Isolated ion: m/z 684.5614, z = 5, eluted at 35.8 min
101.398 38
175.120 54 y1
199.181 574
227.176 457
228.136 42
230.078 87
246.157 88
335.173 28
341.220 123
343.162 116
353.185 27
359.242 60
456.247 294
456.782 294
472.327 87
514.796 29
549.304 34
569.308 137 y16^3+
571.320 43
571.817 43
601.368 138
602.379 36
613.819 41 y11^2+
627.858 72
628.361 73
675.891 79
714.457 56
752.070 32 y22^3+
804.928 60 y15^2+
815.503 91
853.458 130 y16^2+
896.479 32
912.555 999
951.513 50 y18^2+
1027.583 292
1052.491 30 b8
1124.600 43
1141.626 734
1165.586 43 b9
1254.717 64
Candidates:
* MQEKQYLMIPGPTPVPPSVVAAMSRPMIGHR (confidence 0.60)
Looks chimeric with: ILNDPTLELLAR (2+), giving b2 227.176, y2 246.157, b3 341.220, y3 359.242, b4 456.247, y4 472.327, y5 601.368, y6 714.457, y7 815.503, b8 896.479, y8 912.555, y9 1027.583, y10 1141.626, y11 1254.717

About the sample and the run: The biological material was derived from Desulfofundulus sp. TPOSR. Recorded for this sample: strain: TPOSR (DSM 110707); genome: GCF_011393055.1; material: cells; treatment: lactate (20 mM) as electron donor; time: mid-exponential phase. Protein cleavage by trypsin. Mass spectrometer Orbitrap Exploris 480, fragmentation HCD.